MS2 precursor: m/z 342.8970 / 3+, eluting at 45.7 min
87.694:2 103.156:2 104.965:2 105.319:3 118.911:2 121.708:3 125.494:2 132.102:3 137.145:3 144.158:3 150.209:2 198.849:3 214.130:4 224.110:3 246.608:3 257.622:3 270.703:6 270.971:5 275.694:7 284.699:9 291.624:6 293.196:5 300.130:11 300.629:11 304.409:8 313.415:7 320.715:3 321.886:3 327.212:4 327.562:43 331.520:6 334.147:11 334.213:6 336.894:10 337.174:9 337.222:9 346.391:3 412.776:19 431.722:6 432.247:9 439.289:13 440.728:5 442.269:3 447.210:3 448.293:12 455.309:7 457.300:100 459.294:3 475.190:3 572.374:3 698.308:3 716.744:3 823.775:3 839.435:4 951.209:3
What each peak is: y1 +L at 132.10; y4 +QKA at 459.29; y5 +L at 572.37; b2 +GR at 214.13; b3 +I at 327.21; b4 +K at 455.31; b5++ +L at 284.70; b7++ +QK at 412.78; b8++ +A at 448.29; y4-NH3 at 442.27; b5-H2O++ at 275.69; b8-H2O++ at 439.29; precursor-H2O+++ at 336.89; precursor-NH3+++ at 337.22
ID: GRIKLQKAL (confidence 99%)
Mods: none; Calculated monoisotopic mass: 1025.6709 Da; Intensity explained: 25%; Bond coverage: 6 of 8; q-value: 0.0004; Protein: Protein AATF (AATF, Q9NY61); Location: 240-248; Protein's organism: Homo sapiens; Residues the ladder does not order: G1-R2, Q6-K7

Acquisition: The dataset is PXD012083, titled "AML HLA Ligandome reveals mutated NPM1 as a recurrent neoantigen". The sample was sourced from Homo sapiens. Recorded for this sample: material: peripheral blood mononuclear cells; clinical group: acute myeloid leukemia; extract: HLA-bound peptides (immunoprecipitation). Digestion enzyme: none used. Fragmentation type: CID.